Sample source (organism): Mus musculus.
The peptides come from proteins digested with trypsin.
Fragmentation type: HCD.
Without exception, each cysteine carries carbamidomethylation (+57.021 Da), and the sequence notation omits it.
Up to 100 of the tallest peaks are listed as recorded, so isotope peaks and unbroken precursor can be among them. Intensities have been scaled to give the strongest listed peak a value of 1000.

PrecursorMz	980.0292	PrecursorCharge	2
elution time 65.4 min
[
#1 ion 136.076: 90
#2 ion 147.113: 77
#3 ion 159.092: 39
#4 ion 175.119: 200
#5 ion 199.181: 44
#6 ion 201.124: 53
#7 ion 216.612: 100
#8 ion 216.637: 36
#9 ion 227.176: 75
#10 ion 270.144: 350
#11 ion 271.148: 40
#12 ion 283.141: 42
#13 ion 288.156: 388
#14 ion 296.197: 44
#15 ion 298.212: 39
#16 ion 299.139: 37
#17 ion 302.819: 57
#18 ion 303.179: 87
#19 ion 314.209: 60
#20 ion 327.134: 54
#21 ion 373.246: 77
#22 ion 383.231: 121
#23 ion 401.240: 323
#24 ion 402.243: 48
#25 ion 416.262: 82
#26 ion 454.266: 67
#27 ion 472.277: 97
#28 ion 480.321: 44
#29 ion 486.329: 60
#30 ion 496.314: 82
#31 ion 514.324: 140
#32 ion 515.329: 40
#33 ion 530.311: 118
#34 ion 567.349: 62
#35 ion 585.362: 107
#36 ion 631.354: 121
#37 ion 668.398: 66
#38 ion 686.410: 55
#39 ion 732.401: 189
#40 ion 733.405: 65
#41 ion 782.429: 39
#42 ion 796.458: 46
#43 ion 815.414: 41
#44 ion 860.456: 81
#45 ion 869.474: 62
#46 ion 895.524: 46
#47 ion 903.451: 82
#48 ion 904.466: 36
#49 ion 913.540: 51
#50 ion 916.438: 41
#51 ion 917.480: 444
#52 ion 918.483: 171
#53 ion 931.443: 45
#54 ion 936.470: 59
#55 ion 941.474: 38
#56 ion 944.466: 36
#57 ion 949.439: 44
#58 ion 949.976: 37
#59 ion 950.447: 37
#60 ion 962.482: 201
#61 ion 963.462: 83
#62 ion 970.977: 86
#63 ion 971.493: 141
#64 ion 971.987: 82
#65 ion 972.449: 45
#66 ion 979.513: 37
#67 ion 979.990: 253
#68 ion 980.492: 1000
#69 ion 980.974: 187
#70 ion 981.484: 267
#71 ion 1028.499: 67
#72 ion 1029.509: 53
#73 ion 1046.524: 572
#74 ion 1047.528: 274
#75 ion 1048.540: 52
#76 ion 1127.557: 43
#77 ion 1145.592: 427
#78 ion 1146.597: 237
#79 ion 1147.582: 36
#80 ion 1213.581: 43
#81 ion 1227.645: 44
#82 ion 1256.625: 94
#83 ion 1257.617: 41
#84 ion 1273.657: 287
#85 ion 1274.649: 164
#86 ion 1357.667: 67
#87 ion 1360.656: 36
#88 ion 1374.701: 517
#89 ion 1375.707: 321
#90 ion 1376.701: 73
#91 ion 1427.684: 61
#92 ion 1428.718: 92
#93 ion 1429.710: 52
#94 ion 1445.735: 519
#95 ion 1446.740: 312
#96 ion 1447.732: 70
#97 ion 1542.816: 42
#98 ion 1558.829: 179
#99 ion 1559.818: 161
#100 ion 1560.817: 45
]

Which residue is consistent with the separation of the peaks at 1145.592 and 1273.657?
The residue mass of glutamine (Q) is 128.059, which matches the gap of 128.065.

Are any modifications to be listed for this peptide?
No, nothing to report.

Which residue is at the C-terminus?
Arginine (R).

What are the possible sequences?
SSLLLATQVEGQTTNLQR (almost certain)

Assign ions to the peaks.
175.119 → y1
199.181 → internal-LL-CO
201.124 → internal-SL
227.176 → internal-LL
270.144 → b3-H2O
271.148 → b3-H2O 13C
288.156 → b3
296.197 → internal-SLL-H2O
298.212 → internal-LLA
303.179 → y2
314.209 → internal-SLL
373.246 → a4
383.231 → b4-H2O
401.240 → b4
402.243 → b4 13C
416.262 → y3
486.329 → a5
496.314 → b5-H2O
514.324 → b5
515.329 → b5 13C
530.311 → y4
567.349 → b6-H2O
585.362 → b6
631.354 → y5
668.398 → b7-H2O
686.410 → b7
732.401 → y6
733.405 → y6 13C
796.458 → b8-H2O
860.456 → y7
895.524 → b9-H2O
913.540 → b9
917.480 → y8
918.483 → y8 13C
1046.524 → y9
1047.528 → y9 13C
1048.540 → y9 13C2
1145.592 → y10
1146.597 → y10 13C
1256.625 → y11-NH3
1273.657 → y11
1274.649 → y11 13C
1357.667 → y12-NH3
1374.701 → y12
1375.707 → y12 13C
1376.701 → y12 13C2
1428.718 → y13-NH3
1429.710 → y13-NH3 13C
1445.735 → y13
1446.740 → y13 13C
1447.732 → y13 13C2
1558.829 → y14

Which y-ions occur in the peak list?
y1, y2, y3, y4, y5, y6, y7, y8, y9, y10, y11, y12, y13 and y14.

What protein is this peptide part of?
Junction plakoglobin (Jup, Q02257), residues 98 to 115.

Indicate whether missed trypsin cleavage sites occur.
No missed cleavages.